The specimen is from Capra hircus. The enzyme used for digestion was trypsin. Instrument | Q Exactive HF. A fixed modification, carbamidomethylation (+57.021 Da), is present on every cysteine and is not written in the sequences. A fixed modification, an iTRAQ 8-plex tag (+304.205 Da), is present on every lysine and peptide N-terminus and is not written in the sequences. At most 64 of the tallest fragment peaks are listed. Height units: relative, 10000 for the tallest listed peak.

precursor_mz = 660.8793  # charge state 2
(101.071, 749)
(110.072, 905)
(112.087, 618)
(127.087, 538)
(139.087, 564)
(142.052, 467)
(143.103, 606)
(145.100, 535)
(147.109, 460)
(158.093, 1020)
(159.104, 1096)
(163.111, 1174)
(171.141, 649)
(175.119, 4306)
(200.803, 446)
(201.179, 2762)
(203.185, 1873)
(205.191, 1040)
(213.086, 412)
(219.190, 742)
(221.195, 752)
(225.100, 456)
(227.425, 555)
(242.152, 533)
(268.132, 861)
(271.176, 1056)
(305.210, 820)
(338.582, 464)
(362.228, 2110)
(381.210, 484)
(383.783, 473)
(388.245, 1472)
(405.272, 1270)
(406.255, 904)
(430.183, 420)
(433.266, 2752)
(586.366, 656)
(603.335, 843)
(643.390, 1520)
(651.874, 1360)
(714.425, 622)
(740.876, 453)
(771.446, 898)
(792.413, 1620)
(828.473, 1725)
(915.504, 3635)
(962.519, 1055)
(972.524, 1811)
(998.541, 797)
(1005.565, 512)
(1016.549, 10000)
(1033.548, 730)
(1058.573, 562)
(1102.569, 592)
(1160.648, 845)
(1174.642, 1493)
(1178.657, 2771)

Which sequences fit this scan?
TSGGAGGLGALR
Chance of being right: 99%
Other possibilities: -

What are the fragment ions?
175.12 [y1+ +R], 586.37 [y6+], 643.39 [y7+ +G], 714.43 [y8+ +A], 771.45 [y9+ +G], 828.47 [y10+ +G], 915.50 [y11+ +S], 406.26 [b1+ +T], 792.41 [b7+], 962.52 [b9+ +LG], 1033.55 [b10+ +A], 158.09 [y1-NH3+], 271.18 [y2-NH3+], 1005.57 [a10+], 651.87 [precursor-H2O++], 242.15 [int LGA], 112.09 [imm(R-NH3)], 305.21 [tag ion]

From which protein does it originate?
Desmin (A0A8C2NWD5), residues 98 to 109 (not unique: other genes encoding it, 2).

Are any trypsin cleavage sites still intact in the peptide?
It has none.

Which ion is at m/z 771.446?
m/z 771.446 = y9+; the last 9 residues (GAGGLGALR), charge 1+.

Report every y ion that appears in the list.
y1, y6, y7, y8, y9, y10 and y11.